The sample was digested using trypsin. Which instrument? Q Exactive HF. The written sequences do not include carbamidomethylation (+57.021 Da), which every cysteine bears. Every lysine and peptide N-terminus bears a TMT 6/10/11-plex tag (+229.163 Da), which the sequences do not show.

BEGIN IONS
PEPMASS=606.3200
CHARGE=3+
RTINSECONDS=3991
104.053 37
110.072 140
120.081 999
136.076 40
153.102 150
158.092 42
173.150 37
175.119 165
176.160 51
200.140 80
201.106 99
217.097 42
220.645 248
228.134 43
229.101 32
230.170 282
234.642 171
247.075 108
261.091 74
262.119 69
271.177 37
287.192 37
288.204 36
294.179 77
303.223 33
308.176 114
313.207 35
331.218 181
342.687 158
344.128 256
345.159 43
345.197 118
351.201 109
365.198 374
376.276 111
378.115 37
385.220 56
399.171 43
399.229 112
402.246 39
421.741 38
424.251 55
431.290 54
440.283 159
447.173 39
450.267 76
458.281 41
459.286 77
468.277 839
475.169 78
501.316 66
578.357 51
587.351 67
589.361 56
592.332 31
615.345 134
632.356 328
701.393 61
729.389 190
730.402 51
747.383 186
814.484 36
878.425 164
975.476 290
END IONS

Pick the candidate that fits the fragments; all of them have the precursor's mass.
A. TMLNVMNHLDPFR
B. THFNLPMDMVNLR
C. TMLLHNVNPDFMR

Result: B, THFNLPMDMVNLR. The counts of b and y ions that match are 2 for A, 16 for B and 3 for C.

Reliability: 99%
Explained peaks: immonium M 104.053, immonium H 110.072, immonium F 120.081, y1-NH3 158.092, y1 175.119, NL-CO internal 200.140, PM-CO internal 201.106, NL internal 228.134, PM internal 229.101, whole tag 230.170, b2²⁺ 234.642, MD internal 247.075, FN internal 262.119, y2-NH3 271.177, y2 288.204, a1 303.223, b3²⁺ 308.176, b1 331.218, PMD internal 344.128, MVN internal 345.159, b4²⁺ 365.198, MDM internal 378.115, y3-NH3 385.220, y3 402.246, b5²⁺ 421.741, a2 440.283, b2-H2O 450.267, b2 468.277, PMDM internal 475.169, y4 501.316, a3 587.351, b3 615.345, y5 632.356, a4 701.393, b4 729.389, y6 747.383, y7 878.425, y8 975.476